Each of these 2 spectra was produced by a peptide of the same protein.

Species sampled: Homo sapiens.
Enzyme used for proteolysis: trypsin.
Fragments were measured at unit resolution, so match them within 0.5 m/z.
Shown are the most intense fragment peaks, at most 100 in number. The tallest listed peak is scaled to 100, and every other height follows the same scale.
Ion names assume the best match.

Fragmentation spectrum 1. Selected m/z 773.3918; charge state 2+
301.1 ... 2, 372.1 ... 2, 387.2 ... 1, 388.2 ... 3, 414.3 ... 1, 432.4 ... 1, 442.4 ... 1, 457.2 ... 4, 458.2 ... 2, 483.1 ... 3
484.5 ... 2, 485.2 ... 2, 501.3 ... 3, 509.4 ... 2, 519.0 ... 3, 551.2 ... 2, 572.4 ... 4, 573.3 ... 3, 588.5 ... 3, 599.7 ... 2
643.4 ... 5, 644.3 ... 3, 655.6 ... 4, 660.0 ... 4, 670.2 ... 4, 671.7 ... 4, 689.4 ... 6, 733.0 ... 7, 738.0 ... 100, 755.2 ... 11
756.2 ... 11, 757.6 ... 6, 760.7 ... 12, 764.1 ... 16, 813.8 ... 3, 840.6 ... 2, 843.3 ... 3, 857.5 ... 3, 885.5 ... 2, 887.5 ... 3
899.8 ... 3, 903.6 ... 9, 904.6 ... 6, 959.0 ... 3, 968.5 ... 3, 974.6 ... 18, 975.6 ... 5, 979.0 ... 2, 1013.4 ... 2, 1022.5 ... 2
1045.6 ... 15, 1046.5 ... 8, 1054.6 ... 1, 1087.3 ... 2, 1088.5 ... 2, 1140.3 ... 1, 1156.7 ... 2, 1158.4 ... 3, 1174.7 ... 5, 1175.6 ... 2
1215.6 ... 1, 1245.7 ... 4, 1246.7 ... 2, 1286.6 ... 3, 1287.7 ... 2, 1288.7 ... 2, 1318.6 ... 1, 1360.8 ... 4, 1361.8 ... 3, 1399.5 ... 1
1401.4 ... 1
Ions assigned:
  388.2 y4
  588.5 y6 +AE
  689.4 y7 +T
  760.7 y8 +A
  903.6 y9 +E[Methyl]
  974.6 y10 +A
  1045.6 y11 +A
  1174.7 y12 +E
  1245.7 y13 +A
  1360.8 y14 +D
  501.3 b5
  572.4 b6 +A
  643.4 b7 +A
  857.5 b9 +E[Methyl]A
  1215.6 b13
  1286.6 b14 +A
  885.5 y9-H2O
  1156.7 y12-H2O
  840.6 b9-NH3
  764.1 precursor-H2O^2+
  904.6 y9 M+1
  975.6 y10 M+1
  1046.5 y11 M+1
  1175.6 y12 M+1
  1246.7 y13 M+1
  1287.7 b14 M+1
  1361.8 y14 M+1
Putative peptide: GKDAEAAE[Methyl]ATAEGALK
Probability: 90%
Close rivals: nothing close

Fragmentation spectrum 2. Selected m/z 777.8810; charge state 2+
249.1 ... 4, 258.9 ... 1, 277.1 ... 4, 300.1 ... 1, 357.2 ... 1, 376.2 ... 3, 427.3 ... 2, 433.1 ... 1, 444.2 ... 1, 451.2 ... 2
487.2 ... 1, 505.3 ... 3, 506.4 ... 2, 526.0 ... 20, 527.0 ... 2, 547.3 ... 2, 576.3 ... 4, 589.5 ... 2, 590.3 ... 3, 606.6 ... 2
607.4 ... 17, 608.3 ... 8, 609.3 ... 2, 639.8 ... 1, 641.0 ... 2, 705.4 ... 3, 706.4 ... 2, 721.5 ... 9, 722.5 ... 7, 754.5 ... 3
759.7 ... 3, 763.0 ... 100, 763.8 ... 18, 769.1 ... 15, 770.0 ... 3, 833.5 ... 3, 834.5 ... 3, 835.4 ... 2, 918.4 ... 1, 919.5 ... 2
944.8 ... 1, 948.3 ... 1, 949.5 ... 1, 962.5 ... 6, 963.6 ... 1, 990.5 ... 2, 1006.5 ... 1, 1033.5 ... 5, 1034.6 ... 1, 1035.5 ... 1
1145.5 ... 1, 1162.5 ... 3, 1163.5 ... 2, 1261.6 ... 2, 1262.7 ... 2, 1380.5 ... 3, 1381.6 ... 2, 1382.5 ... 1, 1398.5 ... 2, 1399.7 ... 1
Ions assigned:
  607.4 y4
  722.5 y5 +D
  526.0 y8^2+ +AQE
  721.5 y11^2+ +YVE
  277.1 b2 +[Delta:H(2)C(2)]-SY
  376.2 b3 +V
  505.3 b4 +E
  576.3 b5 +A
  1380.5 b11
  589.5 y4-H2O
  705.4 y5-NH3
  834.5 y6-NH3
  962.5 y7-NH3
  1033.5 y8-NH3
  1162.5 y9-NH3
  249.1 a2
  769.1 precursor-H2O^2+
  608.3 y4 M+1
  835.4 y6-NH3 M+1
  963.6 y7-NH3 M+1
  1034.6 y8-NH3 M+1
  1163.5 y9-NH3 M+1
  1381.6 b11 M+1
Putative peptide: [Delta:H(2)C(2)]-SYVEAQEDYLRR
Probability: 90%
Close rivals: nothing close

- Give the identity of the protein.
  Nuclear receptor corepressor 2 (NCOR2, Q9Y618).